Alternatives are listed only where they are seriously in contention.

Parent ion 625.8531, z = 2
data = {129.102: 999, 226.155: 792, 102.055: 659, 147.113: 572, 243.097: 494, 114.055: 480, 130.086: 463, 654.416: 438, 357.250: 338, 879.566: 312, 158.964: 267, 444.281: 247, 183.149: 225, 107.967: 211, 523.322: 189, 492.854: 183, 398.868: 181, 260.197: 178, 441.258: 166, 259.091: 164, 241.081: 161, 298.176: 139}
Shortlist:
1) [Acetyl]-AEEPKPISPLK - confident, 99%
PTMs: acetylation on the N-terminus
Formula: C57H95N13O18
Calculated monoisotopic mass: 1249.6918 Da
Mass error: -0.1 ppm
Matched intensity: 84%
Bonds covered: 8 of 10
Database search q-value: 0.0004
Protein's organism: Rattus norvegicus
Precursor neutral mass: 1249.692 Da
Order taken from the database: P4-K5, P6-I7
Annotation:
immonium E: 102.055
b1: 114.055
y1-H2O: 129.102
y1-NH3: 130.086
y1: 147.113
int. PK: 226.155
int. EE-H2O: 241.081
b2: 243.097
int. EE: 259.091
y2: 260.197
int. PIS: 298.176
y3: 357.250
y4: 444.281
int. PKPIS: 523.322
y6: 654.416
y8: 879.566

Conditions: The sample under study is from Rattus norvegicus. The sample: method: nanoLC-MS/MS, data-dependent acquisition, label-free. enzyme=trypsin.